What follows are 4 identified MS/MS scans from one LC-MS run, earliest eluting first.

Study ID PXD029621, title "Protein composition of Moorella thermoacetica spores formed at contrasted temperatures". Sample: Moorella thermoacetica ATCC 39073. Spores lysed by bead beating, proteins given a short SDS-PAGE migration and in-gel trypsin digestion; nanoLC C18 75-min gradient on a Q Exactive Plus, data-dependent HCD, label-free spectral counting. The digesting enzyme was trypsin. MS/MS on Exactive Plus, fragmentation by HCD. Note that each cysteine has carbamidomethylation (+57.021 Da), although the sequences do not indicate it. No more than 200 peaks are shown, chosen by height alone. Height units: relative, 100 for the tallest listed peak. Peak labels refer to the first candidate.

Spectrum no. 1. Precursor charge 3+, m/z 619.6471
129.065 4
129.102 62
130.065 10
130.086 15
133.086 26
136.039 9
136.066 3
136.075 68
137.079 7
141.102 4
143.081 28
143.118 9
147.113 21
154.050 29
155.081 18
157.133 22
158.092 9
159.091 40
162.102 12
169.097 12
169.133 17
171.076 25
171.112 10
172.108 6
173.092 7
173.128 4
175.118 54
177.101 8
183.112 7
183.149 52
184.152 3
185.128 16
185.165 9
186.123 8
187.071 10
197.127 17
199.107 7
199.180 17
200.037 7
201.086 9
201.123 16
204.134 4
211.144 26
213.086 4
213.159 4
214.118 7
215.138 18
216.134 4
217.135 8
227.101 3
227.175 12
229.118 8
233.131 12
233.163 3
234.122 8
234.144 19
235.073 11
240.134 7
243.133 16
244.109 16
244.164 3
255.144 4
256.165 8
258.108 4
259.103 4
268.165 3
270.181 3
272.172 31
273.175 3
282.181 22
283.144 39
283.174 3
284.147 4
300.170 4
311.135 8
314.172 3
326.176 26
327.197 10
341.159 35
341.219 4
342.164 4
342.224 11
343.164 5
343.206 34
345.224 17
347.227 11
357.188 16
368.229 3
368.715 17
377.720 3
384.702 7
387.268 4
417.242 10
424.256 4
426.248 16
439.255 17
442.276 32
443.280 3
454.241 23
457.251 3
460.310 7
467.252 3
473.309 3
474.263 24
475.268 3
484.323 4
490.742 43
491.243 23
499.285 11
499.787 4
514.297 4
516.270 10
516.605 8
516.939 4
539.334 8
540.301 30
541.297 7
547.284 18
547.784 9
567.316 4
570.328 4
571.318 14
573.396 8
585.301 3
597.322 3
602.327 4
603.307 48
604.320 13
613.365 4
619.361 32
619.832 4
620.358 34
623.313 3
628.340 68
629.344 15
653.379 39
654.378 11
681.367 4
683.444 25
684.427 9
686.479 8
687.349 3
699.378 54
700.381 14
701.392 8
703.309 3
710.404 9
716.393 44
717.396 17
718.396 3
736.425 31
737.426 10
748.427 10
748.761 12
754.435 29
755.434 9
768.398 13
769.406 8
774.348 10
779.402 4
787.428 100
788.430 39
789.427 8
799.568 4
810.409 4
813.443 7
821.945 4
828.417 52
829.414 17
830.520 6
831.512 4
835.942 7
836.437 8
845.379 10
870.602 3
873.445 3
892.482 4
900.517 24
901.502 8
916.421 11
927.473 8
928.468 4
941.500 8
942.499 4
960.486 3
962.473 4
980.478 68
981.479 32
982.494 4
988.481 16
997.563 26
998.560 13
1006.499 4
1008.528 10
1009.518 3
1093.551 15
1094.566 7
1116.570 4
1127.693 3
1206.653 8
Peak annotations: 175.118 = y1 +R | 343.206 = y3 +PA | 172.108 = y3(2+) | 442.276 = y4 +V | 571.318 = y5 +E | 628.340 = y6 +G | 699.378 = y7 +A | 828.417 = y8 +E | 941.500 = y9 +I | 259.103 = b3 +GSN | 703.309 = b7 | 774.348 = b8 +A | 845.379 = b9 +A | 916.421 = b10 +A | 158.092 = y1-17 | 326.176 = y3-17 | 681.367 = y7-18 | 810.409 = y8-18 | 443.280 = y4 M+1 | 629.344 = y6 M+1 | 700.381 = y7 M+1 | 829.414 = y8 M+1 | 942.499 = y9 M+1
Proposed sequence: GSNMEAIAAAIEAGEVPAR
Confidence in the match: fairly high
Modified residues: none
Share of listed intensity explained: 16%
Probably co-isolated: AAAEKEIDVVFPLVNIK [z=3] - 143.081 = b2 | 147.113 = y1 | 214.118 = b3 | 473.309 = y4 | 683.444 = y6 | 927.473 = b9

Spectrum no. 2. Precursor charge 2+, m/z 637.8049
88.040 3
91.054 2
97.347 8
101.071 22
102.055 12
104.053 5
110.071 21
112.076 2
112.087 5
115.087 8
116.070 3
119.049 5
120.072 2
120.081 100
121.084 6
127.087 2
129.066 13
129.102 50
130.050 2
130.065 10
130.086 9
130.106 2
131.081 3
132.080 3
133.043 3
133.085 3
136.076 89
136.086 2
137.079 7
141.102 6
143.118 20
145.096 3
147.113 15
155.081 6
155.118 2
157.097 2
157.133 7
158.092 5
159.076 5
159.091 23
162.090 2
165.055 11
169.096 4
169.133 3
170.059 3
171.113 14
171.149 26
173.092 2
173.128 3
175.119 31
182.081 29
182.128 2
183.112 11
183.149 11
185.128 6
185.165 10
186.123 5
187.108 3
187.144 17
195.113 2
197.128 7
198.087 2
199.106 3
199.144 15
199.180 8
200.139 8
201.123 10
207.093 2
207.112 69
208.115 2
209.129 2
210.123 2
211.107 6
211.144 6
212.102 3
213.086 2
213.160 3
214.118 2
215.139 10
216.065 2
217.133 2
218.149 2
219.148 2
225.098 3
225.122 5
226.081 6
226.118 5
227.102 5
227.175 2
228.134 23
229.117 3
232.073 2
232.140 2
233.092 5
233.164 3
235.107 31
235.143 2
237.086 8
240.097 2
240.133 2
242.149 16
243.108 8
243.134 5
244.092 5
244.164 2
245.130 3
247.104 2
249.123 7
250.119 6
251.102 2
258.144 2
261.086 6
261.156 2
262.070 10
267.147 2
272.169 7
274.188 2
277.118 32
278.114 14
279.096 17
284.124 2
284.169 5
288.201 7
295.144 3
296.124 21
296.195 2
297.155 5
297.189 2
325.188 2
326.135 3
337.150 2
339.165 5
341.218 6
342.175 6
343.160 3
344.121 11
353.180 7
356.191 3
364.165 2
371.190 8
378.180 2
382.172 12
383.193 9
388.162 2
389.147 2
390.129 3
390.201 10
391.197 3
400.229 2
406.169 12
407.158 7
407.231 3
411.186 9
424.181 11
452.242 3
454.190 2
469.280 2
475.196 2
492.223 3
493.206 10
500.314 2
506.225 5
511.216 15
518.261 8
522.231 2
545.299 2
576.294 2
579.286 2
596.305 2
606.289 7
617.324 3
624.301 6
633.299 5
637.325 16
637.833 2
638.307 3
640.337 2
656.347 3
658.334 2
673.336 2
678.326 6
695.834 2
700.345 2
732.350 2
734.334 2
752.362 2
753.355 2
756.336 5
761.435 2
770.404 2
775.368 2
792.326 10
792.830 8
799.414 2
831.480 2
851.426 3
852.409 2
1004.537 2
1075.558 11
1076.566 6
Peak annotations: 182.081 = y1 +Y | 296.124 = y2 +N | 424.181 = y3 +Q | 235.107 = b2 +SF | 382.172 = b3 +F | 511.216 = b4 +E | 624.301 = b5 +L | 752.362 = b6 +Q | 851.426 = b7 +V | 278.114 = y2-18 | 279.096 = y2-17 | 406.169 = y3-18 | 407.158 = y3-17 | 506.225 = y4-17 | 364.165 = b3-18 | 493.206 = b4-18 | 606.289 = b5-18 | 207.112 = a2 | 596.305 = a5 | 341.218 = int LQV | 342.175 = int VQN | 353.180 = int ELQ-18 | 356.191 = int QVQ | 371.190 = int ELQ | 390.201 = int FEL | 518.261 = int FELQ | 101.071 = Q immonium | 102.055 = E immonium | 120.081 = F immonium | 136.076 = Y immonium | 121.084 = F immonium M+1 | 137.079 = Y immonium M+1 | 208.115 = a2 M+1
Proposed sequence: SFFELQVQNY
Confidence in the match: high
Modified residues: none
Share of listed intensity explained: 38%

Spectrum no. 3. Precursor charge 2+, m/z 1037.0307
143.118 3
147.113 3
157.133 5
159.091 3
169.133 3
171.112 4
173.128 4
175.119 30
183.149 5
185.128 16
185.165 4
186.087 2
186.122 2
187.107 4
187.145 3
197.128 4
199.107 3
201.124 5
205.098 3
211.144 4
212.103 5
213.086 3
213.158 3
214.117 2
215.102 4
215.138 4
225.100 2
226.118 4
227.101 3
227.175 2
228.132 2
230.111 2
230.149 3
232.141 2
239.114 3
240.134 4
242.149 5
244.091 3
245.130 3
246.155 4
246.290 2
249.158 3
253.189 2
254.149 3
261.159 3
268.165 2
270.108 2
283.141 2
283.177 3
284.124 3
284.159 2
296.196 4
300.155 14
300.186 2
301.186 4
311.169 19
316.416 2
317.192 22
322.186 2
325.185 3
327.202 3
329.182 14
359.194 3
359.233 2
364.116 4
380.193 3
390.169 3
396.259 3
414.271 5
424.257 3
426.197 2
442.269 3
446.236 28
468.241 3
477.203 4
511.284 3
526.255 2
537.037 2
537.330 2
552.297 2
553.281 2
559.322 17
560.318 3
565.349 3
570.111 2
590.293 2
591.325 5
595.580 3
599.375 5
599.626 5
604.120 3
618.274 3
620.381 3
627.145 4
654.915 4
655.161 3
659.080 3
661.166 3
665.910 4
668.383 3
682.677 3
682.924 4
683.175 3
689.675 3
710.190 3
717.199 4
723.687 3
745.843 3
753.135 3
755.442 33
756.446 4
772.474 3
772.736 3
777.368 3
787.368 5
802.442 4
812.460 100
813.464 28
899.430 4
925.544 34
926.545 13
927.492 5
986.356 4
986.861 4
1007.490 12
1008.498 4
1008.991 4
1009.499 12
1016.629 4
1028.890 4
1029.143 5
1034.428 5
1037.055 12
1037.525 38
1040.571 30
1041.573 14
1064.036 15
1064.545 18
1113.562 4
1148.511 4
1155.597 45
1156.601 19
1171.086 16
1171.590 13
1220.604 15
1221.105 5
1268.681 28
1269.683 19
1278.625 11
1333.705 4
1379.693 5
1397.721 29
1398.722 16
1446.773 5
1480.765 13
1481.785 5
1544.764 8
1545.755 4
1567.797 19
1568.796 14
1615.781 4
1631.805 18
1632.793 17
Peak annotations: 175.119 = y1 +R | 246.155 = y2 +A | 317.192 = y3 +A | 446.236 = y4 +E | 559.322 = y5 +I | 755.442 = y7 +PV | 812.460 = y8 +G | 925.544 = y9 +I | 1040.571 = y10 +D | 1155.597 = y11 +D | 1268.681 = y12 +L | 1397.721 = y13 +E | 1544.764 = y14 +M[Oxidation] | 1631.805 = y15 +S | 185.128 = b2 +LA | 242.149 = b3 +G | 329.182 = b4 +S | 442.269 = b5 +L | 1148.511 = b11 | 1480.765 = y14-64 | 1567.797 = y15-64 | 311.169 = b4-18 | 424.257 = b5-18 | 511.284 = b6-18 | 787.368 = b8-18 | 157.133 = a2 | 301.186 = a4 | 414.271 = a5 | 143.118 = int IG-28 | 169.133 = int PV-28 | 171.112 = int IG | 173.128 = int SL-28 | 185.165 = int VI-28 | 197.128 = int PV | 201.124 = int SL | 213.158 = int VI | 254.149 = int GPV | 268.165 = int IGP | 364.116 = int SM[Oxidation]E | 390.169 = int M[Oxidation]EL | 477.203 = int LSM[Oxidation]E | 756.446 = y7 M+1 | 813.464 = y8 M+1 | 926.545 = y9 M+1 | 1041.573 = y10 M+1 | 1156.601 = y11 M+1 | 1269.683 = y12 M+1 | 1398.722 = y13 M+1 | 1545.755 = y14 M+1 | 1568.796 = y15-64 M+1
Proposed sequence: LAGSLSM[Oxidation]ELDDIGPVIEAAR
Confidence in the match: high
Modified residues: oxidation on M7
Share of listed intensity explained: 58%

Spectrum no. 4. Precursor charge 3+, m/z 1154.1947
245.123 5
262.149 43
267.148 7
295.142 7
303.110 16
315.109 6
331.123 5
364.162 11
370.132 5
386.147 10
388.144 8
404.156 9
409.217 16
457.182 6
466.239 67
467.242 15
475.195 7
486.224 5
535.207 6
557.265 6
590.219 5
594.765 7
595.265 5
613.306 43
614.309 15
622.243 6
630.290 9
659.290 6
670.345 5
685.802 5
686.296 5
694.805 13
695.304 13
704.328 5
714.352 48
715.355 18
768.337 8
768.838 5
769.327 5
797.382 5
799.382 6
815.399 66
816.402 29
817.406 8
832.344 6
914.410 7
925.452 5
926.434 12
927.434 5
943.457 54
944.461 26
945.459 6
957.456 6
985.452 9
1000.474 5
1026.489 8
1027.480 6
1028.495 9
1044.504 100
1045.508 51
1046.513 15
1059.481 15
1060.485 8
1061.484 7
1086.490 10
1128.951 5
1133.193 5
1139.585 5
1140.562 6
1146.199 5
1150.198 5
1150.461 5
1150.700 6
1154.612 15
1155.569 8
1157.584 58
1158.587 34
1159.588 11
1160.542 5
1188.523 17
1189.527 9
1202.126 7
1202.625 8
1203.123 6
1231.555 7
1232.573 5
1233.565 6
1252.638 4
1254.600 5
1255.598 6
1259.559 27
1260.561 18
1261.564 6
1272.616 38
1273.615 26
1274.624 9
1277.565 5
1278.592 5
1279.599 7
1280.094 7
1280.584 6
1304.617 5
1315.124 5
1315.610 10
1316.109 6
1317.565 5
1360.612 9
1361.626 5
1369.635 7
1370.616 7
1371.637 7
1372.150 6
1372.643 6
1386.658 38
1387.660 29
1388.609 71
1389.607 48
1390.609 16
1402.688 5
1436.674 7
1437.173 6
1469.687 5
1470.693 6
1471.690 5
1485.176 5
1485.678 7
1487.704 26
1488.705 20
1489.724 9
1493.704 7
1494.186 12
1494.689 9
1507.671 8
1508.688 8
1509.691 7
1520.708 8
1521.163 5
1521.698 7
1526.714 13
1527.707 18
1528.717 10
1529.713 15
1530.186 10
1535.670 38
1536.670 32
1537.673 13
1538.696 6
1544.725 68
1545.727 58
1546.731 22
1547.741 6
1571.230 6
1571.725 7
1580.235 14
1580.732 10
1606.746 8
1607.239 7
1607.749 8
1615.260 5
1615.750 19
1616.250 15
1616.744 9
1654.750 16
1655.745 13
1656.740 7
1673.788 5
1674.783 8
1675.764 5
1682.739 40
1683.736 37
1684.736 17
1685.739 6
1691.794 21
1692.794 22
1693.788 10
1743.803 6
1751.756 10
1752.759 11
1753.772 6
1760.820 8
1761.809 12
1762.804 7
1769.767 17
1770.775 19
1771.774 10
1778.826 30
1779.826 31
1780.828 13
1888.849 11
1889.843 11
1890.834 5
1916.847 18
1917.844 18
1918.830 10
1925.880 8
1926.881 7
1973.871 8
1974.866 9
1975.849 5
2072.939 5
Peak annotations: 262.149 = y2 +SR | 409.217 = y3 +F | 466.239 = y4 +G | 613.306 = y5 +F | 714.352 = y6 +T | 815.399 = y7 +T | 943.457 = y8 +Q | 1044.504 = y9 +T | 1157.584 = y10 +L | 1272.616 = y11 +D | 1386.658 = y12 +N | 1487.704 = y13 +T | 1544.725 = y14 +G | 1691.794 = y15 +F | 1778.826 = y16 +S | 1925.880 = y17 +F | 1279.599 = y22(2+) | 1615.260 = y29(2+) | 303.110 = b3 +ACA | 404.156 = b4 +T | 475.195 = b5 +A | 590.219 = b6 +D | 832.344 = b8 +EI | 1059.481 = b10 +AR | 1188.523 = b11 +E | 594.765 = b11(2+) | 1259.559 = b12 +A | 630.290 = b12(2+) | 1388.609 = b13 +E | 694.805 = b13(2+) | 1535.670 = b14 +F | 768.337 = b14(2+) | 1682.739 = b15 +F | 1769.767 = b16 +S | 1916.847 = b17 +F | 1973.871 = b18 +G | 245.123 = y2-17 | 797.382 = y7-18 | 925.452 = y8-18 | 926.434 = y8-17 | 1026.489 = y9-18 | 1139.585 = y10-18 | 1140.562 = y10-17 | 1254.600 = y11-18 | 1255.598 = y11-17 | 1369.635 = y12-17 | 1469.687 = y13-18 | 1526.714 = y14-18 | 1527.707 = y14-17 | 1673.788 = y15-18 | 1760.820 = y16-18 | 1761.809 = y16-17 | 1485.176 = y26-17(2+) | 1571.230 = y28-17(2+) | 1606.746 = y29-17(2+) | 386.147 = b4-18 | 457.182 = b5-18 | 685.802 = b13-18(2+) | 1751.756 = b16-18 | 1360.612 = a13 | 1507.671 = a14 | 1654.750 = a15 | 1888.849 = a17 | 267.148 = int FF-28 | 295.142 = int FF | 331.123 = int TND | 388.144 = int GTND | 467.242 = y4 M+1 | 595.265 = b11(2+) M+1 | 614.309 = y5 M+1 | 695.304 = b13(2+) M+1 | 715.355 = y6 M+1 | 768.838 = b14(2+) M+1 | 816.402 = y7 M+1 | 817.406 = y7 M+2 | 927.434 = y8-17 M+1 | 944.461 = y8 M+1 | 945.459 = y8 M+2 | 1045.508 = y9 M+1 | 1046.513 = y9 M+2 | 1060.485 = b10 M+1 | 1061.484 = b10 M+2 | 1158.587 = y10 M+1 | 1159.588 = y10 M+2 | 1189.527 = b11 M+1 | 1260.561 = b12 M+1 | 1261.564 = b12 M+2 | 1273.615 = y11 M+1 | 1274.624 = y11 M+2 | 1280.094 = y22(2+) M+1 | 1361.626 = a13 M+1 | 1387.660 = y12 M+1 | 1389.607 = b13 M+1 | 1390.609 = b13 M+2 | 1470.693 = y13-18 M+1 | 1471.690 = y13-18 M+2 | 1485.678 = y26-17(2+) M+1 | 1488.705 = y13 M+1 | 1528.717 = y14-17 M+1 | 1529.713 = y14-17 M+2 | 1536.670 = b14 M+1 | 1537.673 = b14 M+2 | 1545.727 = y14 M+1 | 1546.731 = y14 M+2 | 1547.741 = y14 M+3 | 1571.725 = y28-17(2+) M+1 | 1607.239 = y29-17(2+) M+1 | 1607.749 = y29-17(2+) M+2 | 1615.750 = y29(2+) M+1 | 1616.250 = y29(2+) M+2 | 1616.744 = y29(2+) M+3 | 1655.745 = a15 M+1 | 1656.740 = a15 M+2 | 1674.783 = y15-18 M+1 | 1683.736 = b15 M+1 | 1684.736 = b15 M+2 | 1685.739 = b15 M+3 | 1692.794 = y15 M+1 | 1693.788 = y15 M+2 | 1752.759 = b16-18 M+1 | 1753.772 = b16-18 M+2 | 1762.804 = y16-17 M+1 | 1770.775 = b16 M+1 | 1771.774 = b16 M+2 | 1779.826 = y16 M+1 | 1780.828 = y16 M+2 | 1889.843 = a17 M+1 | 1890.834 = a17 M+2 | 1917.844 = b17 M+1 | 1926.881 = y17 M+1 | 1974.866 = b18 M+1
Proposed sequence: ACATADEIAREAEFFSFGTNDLTQTTFGFSR
Confidence in the match: high
Modified residues: only the fixed ones
Share of listed intensity explained: 83%